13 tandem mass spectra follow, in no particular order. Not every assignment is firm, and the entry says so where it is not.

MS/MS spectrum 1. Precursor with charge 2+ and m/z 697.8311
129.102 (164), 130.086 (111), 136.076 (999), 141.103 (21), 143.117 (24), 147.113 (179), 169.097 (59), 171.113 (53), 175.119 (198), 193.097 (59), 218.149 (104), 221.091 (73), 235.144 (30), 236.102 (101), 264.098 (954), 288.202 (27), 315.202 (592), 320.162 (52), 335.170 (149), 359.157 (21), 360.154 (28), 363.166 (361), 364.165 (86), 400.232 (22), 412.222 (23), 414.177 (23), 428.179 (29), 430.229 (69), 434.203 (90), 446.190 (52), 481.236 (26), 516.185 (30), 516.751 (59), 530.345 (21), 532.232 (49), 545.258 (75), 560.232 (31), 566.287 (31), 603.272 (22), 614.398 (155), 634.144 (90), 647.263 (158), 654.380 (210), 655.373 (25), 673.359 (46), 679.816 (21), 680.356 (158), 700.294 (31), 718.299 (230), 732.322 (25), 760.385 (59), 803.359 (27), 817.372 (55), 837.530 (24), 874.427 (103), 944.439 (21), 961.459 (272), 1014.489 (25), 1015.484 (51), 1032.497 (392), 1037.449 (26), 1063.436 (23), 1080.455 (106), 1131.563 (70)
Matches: {"[+43.0058]-GYVASNSKDDPAK": "85%"}
Assigned peaks:
* 129.10 = y1-H2O+
* 130.09 = y1-NH3+
* 136.08 = immonium Y
* 141.10 = PA-CO internal
* 143.12 = VA-CO internal
* 147.11 = y1+
* 169.10 = PA internal
* 171.11 = VA internal
* 218.15 = y2+
* 236.10 = a2+
* 264.10 = b2+
* 315.20 = y3+
* 335.17 = a3+
* 359.16 = KDD internal
* 360.15 = ASNS internal
* 363.17 = b3+
* 412.22 = y4-H2O+
* 430.23 = y4+
* 434.20 = b4+
* 446.19 = SKDD internal
* 481.24 = y9++
* 516.75 = y10++
* 545.26 = y5+
* 566.29 = y11++
* 760.39 = y7+
* 874.43 = y8+
* 944.44 = y9-NH3+
* 961.46 = y9+
* 1014.49 = y10-H2O+
* 1032.50 = y10+
* 1063.44 = b10-NH3+
* 1080.46 = b10+
* 1131.56 = y11+

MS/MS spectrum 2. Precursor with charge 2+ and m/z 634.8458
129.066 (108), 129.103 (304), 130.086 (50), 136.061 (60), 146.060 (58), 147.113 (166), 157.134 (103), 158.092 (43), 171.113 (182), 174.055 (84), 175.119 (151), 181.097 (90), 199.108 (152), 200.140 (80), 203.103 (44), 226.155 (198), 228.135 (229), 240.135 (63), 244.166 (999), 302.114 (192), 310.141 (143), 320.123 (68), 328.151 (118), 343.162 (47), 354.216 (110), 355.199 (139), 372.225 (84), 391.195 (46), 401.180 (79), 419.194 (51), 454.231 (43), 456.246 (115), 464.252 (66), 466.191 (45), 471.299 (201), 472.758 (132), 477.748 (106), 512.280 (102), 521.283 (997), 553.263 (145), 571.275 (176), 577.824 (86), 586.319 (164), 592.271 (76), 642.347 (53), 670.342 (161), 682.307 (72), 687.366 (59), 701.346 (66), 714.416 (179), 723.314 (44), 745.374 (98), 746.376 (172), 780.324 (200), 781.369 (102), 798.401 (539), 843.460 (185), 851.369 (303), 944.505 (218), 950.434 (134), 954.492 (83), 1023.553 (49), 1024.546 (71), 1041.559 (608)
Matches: {"[+43.0058]-ALPTEKDVQPK": "90%"}
Assigned peaks:
* 129.10 = y1-H2O+
* 130.09 = y1-NH3+
* 147.11 = y1+
* 171.11 = PT-CO internal
* 181.10 = PT-H2O internal
* 199.11 = PT internal
* 200.14 = a2+
* 226.16 = y2-H2O+
* 228.14 = b2+
* 244.17 = y2+
* 310.14 = PTE-H2O internal
* 328.15 = PTE internal
* 343.16 = DVQ internal
* 354.22 = y3-H2O+
* 355.20 = y3-NH3+
* 372.23 = y3+
* 391.20 = b7-NH3++
* 456.25 = PTEK internal
* 472.76 = y8++
* 512.28 = y9-H2O++
* 521.28 = y9++
* 571.28 = PTEKD internal
* 577.82 = y10++
* 586.32 = y5+
* 670.34 = PTEKDV internal
* 714.42 = y6+
* 781.37 = b7-NH3+
* 798.40 = b7+
* 843.46 = y7+
* 944.51 = y8+
* 1023.55 = y9-H2O+
* 1041.56 = y9+

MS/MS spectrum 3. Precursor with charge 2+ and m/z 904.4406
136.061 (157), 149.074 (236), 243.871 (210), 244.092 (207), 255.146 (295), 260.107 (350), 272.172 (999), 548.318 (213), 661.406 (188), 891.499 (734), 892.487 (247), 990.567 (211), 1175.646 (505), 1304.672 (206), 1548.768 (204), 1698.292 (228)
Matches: {"MQNEEGQVTELYIPR as its M+1 isotope": "98%"}
Assigned peaks:
* 244.09 = NE internal
* 255.15 = y2-NH3+
* 260.11 = b2+
* 272.17 = y2+
* 548.32 = y4+
* 661.41 = y5+
* 891.50 = y7+
* 990.57 = y8+
* 1175.65 = y10+
* 1304.67 = y11+

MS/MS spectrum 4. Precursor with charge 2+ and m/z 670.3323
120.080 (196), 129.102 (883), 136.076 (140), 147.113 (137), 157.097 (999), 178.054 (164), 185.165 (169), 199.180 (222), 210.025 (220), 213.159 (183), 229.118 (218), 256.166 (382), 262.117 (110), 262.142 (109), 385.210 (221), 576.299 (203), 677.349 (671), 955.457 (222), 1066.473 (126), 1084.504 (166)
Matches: {"[+43.0058]-LVEFMTGKEDK": "85%"}
Assigned peaks:
* 120.08 = immonium F
* 129.10 = a1+
* 147.11 = y1+
* 157.10 = b1+
* 229.12 = VE internal
* 256.17 = b2+
* 262.14 = y2+
* 385.21 = b3+
* 576.30 = y5+
* 677.35 = y6+
* 955.46 = y8+
* 1084.50 = y9+

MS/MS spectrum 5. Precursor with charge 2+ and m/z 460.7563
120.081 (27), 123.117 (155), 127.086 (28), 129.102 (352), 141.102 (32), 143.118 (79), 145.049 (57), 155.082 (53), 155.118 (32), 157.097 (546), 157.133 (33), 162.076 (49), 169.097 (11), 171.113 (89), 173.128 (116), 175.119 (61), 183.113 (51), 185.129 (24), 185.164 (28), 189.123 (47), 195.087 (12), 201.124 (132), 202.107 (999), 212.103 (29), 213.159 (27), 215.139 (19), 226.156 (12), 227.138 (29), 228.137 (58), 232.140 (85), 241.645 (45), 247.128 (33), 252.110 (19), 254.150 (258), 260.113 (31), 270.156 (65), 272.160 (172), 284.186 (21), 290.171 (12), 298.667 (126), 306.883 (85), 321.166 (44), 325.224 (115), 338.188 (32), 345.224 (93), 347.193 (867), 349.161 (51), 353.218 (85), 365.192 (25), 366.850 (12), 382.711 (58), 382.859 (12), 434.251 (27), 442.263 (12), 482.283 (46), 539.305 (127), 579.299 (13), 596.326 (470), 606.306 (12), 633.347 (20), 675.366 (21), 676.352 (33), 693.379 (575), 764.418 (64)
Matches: {"[+43.0058]-LAPGGHLGR": "85%"}
Assigned peaks:
* 127.09 = PG-CO internal
* 129.10 = a1+
* 141.10 = AP-CO internal
* 143.12 = LG-CO internal
* 155.08 = PG internal
* 157.10 = b1+
* 169.10 = AP internal
* 171.11 = LG internal
* 175.12 = y1+
* 195.09 = GH internal
* 212.10 = PGG internal
* 228.14 = b2+
* 232.14 = y2+
* 241.65 = y4++
* 252.11 = GGH internal
* 270.16 = y5++
* 298.67 = y6++
* 345.22 = y3+
* 347.19 = y7++
* 349.16 = PGGH internal
* 365.19 = GGHL internal
* 382.71 = y8++
* 482.28 = y4+
* 539.31 = y5+
* 579.30 = y6-NH3+
* 596.33 = y6+
* 676.35 = y7-NH3+
* 693.38 = y7+
* 764.42 = y8+

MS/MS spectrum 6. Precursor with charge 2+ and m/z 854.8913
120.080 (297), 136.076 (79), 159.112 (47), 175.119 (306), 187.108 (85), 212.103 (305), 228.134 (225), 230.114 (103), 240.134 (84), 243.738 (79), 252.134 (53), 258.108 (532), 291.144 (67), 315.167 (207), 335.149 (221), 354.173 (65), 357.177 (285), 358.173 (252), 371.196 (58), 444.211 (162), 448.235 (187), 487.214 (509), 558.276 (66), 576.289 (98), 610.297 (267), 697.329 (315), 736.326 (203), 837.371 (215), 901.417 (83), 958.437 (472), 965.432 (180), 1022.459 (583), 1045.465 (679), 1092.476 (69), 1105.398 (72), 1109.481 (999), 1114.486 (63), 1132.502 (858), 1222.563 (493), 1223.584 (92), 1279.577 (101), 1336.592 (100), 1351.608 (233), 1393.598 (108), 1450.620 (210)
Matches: {"[+43.0058]-SVQELSGQTC[+57.0215]QIC[+57.0215]R": "90%"}
Assigned peaks:
* 175.12 = y1+
* 212.10 = b2-H2O+
* 228.13 = VQ internal
* 230.11 = b2+
* 258.11 = QE internal
* 335.15 = y2+
* 357.18 = VQE internal
* 358.17 = b3+
* 448.24 = y3+
* 487.21 = b4+
* 576.29 = y4+
* 736.33 = y5+
* 837.37 = y6+
* 965.43 = y7+
* 1022.46 = y8+
* 1109.48 = y9+
* 1222.56 = y10+
* 1351.61 = y11+

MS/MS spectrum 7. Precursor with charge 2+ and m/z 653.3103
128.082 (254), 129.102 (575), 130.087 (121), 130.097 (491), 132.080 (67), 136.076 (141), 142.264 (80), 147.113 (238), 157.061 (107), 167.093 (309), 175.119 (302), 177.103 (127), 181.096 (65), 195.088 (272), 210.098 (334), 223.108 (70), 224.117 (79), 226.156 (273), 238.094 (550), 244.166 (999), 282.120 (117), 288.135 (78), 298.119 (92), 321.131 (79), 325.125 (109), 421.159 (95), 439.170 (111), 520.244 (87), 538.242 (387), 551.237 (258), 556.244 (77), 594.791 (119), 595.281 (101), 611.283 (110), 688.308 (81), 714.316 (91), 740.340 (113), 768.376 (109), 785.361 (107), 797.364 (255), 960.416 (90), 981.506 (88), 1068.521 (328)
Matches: {"[+43.0058]-GHSNVWNSHPK": "90%"}
Assigned peaks:
* 129.10 = y1-H2O+
* 130.09 = y1-NH3+
* 147.11 = y1+
* 210.10 = a2+
* 226.16 = y2-H2O+
* 238.09 = b2+
* 244.17 = y2+
* 325.13 = b3+
* 421.16 = b4-H2O+
* 439.17 = b4+
* 538.24 = b5+
* 594.79 = y10-NH3++
* 768.38 = y6+
* 981.51 = y8+
* 1068.52 = y9+

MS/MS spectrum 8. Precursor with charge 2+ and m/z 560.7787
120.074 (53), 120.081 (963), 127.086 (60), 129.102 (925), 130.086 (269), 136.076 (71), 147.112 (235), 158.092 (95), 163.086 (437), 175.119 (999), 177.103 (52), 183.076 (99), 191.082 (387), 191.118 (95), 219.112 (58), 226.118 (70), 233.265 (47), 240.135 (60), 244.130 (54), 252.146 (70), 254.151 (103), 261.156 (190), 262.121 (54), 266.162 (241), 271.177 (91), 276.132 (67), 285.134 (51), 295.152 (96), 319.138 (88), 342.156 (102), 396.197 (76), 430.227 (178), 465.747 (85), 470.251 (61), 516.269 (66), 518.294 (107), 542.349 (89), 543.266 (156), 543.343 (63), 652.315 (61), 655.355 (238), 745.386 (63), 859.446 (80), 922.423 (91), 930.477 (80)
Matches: {"[+43.0058]-FAGFHKENK": "90%"}
Assigned peaks:
* 120.08 = immonium F
* 129.10 = y1-H2O+
* 130.09 = y1-NH3+
* 147.11 = y1+
* 163.09 = a1+
* 191.08 = b1+
* 244.13 = y2-NH3+
* 261.16 = y2+
* 262.12 = b2+
* 266.16 = HK internal
* 276.13 = AGF internal
* 285.13 = FH internal
* 319.14 = b3+
* 342.16 = GFH internal
* 430.23 = y7++
* 465.75 = y8++
* 470.25 = GFHK internal
* 518.29 = y4+
* 655.36 = y5+
* 859.45 = y7+
* 930.48 = y8+

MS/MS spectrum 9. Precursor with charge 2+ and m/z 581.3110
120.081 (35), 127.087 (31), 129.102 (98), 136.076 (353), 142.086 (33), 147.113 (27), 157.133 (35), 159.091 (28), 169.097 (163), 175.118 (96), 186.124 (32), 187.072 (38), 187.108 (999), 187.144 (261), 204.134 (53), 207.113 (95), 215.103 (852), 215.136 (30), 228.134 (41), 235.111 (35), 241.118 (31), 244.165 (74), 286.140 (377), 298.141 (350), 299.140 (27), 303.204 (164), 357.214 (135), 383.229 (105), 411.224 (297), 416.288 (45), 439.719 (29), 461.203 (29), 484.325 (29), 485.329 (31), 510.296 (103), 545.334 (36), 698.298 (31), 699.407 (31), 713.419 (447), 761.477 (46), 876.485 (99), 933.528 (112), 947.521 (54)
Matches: {"DVAYPAEIVGK": "99%"}
Assigned peaks:
* 129.10 = y1-H2O+
* 136.08 = immonium Y
* 147.11 = y1+
* 169.10 = PA internal
* 186.12 = y2-H2O+
* 187.11 = a2+
* 204.13 = y2+
* 215.10 = b2+
* 286.14 = b3+
* 298.14 = PAE internal
* 303.20 = y3+
* 357.21 = y7++
* 411.22 = PAEI internal
* 416.29 = y4+
* 461.20 = YPAE internal
* 510.30 = PAEIV internal
* 545.33 = y5+
* 713.42 = y7+
* 876.49 = y8+
* 947.52 = y9+

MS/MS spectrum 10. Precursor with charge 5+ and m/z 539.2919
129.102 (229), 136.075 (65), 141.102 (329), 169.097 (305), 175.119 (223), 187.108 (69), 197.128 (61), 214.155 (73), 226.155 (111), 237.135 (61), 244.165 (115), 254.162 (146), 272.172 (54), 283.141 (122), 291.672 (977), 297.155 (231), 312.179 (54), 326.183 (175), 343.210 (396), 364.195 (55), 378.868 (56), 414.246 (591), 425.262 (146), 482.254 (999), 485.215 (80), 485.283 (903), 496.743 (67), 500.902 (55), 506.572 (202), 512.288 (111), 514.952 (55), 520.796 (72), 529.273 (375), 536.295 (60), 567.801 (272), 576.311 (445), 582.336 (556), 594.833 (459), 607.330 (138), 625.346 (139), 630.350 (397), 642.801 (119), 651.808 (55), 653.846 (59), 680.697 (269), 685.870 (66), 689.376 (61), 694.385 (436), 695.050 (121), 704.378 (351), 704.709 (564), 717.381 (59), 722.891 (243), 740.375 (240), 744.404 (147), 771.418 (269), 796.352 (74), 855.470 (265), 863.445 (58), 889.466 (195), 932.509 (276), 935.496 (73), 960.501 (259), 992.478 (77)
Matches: {"RKEDTPK[+14.0157]PGQPGQAPRPAGPGAAAAPR": "40%"}
Assigned peaks:
* 175.12 = y1+
* 254.16 = y2-H2O+
* 272.17 = y2+
* 283.14 = PGQ internal
* 297.16 = QAP internal
* 326.18 = y3-NH3+
* 343.21 = y3+
* 364.20 = b6++
* 414.25 = b3+
* 485.28 = y5+
* 512.29 = b9++
* 529.27 = b4+
* 567.80 = b10-NH3++
* 576.31 = b10++
* 594.83 = y13++
* 607.33 = PGQAPR internal
* 630.35 = y14++
* 685.87 = y15-NH3++
* 694.39 = y15++
* 717.38 = b13++
* 722.89 = y16++
* 771.42 = y17++
* 935.50 = y11+

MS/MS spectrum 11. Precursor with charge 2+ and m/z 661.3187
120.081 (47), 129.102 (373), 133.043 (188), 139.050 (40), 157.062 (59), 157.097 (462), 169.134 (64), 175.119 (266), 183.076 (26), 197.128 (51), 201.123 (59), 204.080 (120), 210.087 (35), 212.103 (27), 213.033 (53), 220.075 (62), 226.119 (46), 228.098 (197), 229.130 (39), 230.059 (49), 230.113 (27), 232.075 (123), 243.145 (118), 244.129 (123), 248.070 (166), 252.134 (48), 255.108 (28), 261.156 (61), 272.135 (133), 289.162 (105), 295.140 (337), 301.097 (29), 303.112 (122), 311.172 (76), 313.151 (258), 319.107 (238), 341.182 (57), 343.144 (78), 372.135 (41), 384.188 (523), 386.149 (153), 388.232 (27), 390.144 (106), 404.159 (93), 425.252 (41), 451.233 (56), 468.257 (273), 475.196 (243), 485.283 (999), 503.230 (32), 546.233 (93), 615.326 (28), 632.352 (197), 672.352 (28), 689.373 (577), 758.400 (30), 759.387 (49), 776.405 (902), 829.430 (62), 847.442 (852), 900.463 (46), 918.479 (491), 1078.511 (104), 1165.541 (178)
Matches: {"VGSM[+57.0215]SPSSSRNR": "35%"}
Assigned peaks:
* 129.10 = a2+
* 157.10 = b2+
* 175.12 = y1+
* 226.12 = b3-H2O+
* 244.13 = b3+
* 272.14 = y2-NH3+
* 289.16 = y2+
* 1078.51 = y9+
* 1165.54 = y10+

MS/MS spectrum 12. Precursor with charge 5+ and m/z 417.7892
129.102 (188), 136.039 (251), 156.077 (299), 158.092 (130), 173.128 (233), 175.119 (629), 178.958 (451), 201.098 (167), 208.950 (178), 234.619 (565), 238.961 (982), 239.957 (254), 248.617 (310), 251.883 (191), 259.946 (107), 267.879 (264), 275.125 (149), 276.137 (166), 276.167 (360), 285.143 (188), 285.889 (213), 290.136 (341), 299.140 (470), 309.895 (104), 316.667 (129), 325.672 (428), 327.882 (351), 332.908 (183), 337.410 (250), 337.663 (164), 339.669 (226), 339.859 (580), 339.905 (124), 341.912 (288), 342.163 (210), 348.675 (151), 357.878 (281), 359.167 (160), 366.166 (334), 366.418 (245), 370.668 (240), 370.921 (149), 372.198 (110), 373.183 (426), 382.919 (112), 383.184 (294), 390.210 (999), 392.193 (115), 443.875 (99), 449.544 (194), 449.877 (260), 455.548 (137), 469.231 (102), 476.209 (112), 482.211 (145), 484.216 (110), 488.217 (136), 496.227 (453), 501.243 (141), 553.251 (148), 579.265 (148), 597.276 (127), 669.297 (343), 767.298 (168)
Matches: unknown

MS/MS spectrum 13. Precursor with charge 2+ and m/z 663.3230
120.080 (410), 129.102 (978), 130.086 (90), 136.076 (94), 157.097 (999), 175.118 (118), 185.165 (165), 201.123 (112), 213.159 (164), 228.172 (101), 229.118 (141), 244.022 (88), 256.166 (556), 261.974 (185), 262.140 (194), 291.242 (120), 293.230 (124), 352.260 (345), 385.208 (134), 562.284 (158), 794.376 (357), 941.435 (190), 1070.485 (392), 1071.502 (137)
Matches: {"[+43.0058]-LVEFMTGKDDK": "85%"}
Assigned peaks:
* 120.08 = immonium F
* 129.10 = a1+
* 130.09 = y1-NH3+
* 157.10 = b1+
* 201.12 = VE-CO internal
* 228.17 = a2+
* 229.12 = VE internal
* 256.17 = b2+
* 262.14 = y2+
* 385.21 = b3+
* 562.28 = y5+
* 794.38 = y7+
* 941.44 = y8+
* 1070.49 = y9+

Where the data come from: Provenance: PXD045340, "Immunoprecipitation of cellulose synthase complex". The biological material was derived from Arabidopsis thaliana. Sample conditions: material: seedlings; genotype: expressing LTi6b-GFP; treatment: control bait LTi6b-GFP; time: 10 days old; extract: GFP-Trap immunoprecipitation, on-bead trypsin digest. Digest: trypsin. MS/MS on Q Exactive, fragmentation by HCD.